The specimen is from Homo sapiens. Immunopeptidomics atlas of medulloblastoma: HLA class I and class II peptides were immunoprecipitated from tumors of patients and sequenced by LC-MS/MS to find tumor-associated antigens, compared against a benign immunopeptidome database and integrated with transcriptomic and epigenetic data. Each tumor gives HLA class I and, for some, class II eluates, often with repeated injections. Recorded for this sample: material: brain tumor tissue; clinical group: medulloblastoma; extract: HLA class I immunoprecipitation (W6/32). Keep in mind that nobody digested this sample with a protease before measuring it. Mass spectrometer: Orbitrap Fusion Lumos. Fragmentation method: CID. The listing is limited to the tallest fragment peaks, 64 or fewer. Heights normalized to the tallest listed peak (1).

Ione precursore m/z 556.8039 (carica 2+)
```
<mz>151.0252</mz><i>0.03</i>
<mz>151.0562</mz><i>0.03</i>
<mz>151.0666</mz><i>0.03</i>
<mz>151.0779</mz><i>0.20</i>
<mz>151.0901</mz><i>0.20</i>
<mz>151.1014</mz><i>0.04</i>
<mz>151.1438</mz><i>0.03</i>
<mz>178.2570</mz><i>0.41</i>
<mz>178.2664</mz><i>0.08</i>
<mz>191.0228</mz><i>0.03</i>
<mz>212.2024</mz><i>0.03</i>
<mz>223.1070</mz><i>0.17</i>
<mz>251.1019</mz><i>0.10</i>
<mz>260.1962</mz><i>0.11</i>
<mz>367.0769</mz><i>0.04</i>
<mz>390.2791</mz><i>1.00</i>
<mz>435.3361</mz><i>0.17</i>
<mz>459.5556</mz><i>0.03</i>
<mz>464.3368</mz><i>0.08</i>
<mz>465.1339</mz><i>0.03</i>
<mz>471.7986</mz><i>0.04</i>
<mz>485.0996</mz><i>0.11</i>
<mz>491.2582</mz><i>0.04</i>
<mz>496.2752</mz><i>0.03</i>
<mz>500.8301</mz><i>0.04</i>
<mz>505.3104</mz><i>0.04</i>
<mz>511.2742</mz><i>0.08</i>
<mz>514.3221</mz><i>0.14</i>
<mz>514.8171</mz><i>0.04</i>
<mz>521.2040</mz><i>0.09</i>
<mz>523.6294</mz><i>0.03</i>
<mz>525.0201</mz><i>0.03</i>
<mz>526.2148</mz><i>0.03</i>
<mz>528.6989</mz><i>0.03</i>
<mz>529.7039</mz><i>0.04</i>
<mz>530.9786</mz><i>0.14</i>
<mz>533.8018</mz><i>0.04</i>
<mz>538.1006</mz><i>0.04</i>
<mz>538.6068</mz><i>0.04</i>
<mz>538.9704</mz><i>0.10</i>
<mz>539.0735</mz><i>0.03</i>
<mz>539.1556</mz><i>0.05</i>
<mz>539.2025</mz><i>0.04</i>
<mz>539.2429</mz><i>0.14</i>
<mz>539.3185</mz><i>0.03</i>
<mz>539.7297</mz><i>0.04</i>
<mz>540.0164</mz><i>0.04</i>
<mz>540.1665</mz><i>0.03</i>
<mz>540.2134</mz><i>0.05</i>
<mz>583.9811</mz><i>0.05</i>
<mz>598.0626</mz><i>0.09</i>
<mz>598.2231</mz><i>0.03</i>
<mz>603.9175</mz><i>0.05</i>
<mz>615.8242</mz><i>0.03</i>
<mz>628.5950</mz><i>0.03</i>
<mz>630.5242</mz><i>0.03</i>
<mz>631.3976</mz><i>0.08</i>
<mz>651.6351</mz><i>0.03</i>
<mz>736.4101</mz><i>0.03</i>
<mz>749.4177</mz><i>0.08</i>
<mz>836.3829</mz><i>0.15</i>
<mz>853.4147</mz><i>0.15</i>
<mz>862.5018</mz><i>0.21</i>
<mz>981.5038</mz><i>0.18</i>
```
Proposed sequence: SYLDNFIKI (95%)
Chemical formula: C53H81N11O15
Monoisotopic mass: 1111.5914 Da
Error: +1.7 ppm
Matched intensity: 21%
Bonds covered: 4 of 8
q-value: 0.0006
From protein: Serine/threonine-protein kinase PAK 4 (PAK4, O96013)
Measured neutral mass: 1111.593 Da
Order not shown by the fragments: S1-Y2, D4-I7
Assigned peaks: 223.11 [a2] | 251.10 [b2] | 260.20 [y2] | 491.26 [b8++] | 749.42 [y6] | 836.38 [b7-NH3] | 853.41 [b7] | 862.50 [y7] | 981.50 [b8]